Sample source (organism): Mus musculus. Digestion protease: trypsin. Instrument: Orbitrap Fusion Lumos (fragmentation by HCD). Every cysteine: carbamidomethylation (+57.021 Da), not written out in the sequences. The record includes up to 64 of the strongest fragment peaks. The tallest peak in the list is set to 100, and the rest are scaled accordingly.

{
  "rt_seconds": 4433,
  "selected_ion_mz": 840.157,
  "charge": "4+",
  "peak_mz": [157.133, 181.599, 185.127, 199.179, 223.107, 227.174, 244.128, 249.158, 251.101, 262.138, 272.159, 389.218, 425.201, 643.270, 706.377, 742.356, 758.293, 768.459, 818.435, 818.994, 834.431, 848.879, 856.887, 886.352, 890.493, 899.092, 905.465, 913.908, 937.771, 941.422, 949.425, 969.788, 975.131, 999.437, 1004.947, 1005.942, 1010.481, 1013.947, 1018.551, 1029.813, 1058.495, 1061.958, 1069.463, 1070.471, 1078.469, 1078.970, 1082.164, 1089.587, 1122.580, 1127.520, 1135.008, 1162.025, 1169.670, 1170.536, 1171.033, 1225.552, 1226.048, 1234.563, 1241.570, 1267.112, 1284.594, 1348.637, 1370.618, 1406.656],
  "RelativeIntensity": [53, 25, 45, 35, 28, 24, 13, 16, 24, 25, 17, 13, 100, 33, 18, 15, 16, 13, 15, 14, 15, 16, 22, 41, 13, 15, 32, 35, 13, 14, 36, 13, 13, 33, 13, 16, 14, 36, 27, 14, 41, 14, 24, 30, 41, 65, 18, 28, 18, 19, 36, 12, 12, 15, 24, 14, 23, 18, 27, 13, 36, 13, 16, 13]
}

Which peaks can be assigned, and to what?
y2 (262.138), y3 (425.201), y4 (643.270), y5 (758.293), y6 (886.352), y7 (999.437), y8 (1127.520), y9 (1241.570), y10 (1370.618), y11²⁺ (742.356), y13²⁺ (856.887), y14²⁺ (913.908), y15²⁺ (949.425), y16²⁺ (1013.947), y17²⁺ (1078.469), y18²⁺ (1135.008), y19²⁺ (1170.536), y20²⁺ (1234.563), y22³⁺ (899.092), y24³⁺ (975.131), y26³⁺ (1058.495), b2 (185.127), b3 (272.159), b8 (890.493), b9 (1018.551), b10 (1089.587), y2-H2O (244.128), y16-H2O²⁺ (1004.947), y17-H2O²⁺ (1069.463), y19-NH3²⁺ (1162.025), y20-H2O²⁺ (1225.552), y20-NH3²⁺ (1226.048), a2 (157.133), int. SY-CO (223.107), int. SY (251.101), y17²⁺ iso1 (1078.970), y19²⁺ iso1 (1171.033)

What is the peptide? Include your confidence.
LASYLDKVQALEEANNDLENKIQDW(+31.99)YDK
Probability correct: 0.90

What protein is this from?
Keratin, type I cytoskeletal 9 (KRT9, P35527, Homo sapiens), residues 164 to 191.

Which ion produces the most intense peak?
The peak at m/z 425.201 is assigned to y3, which represents the last 3 residues (YDK), charge 1+.

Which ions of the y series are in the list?
y2, y3, y4, y5, y6, y7, y8, y9, y10, y11, y13, y14, y15, y16, y17, y18, y19, y20, y22, y24 and y26.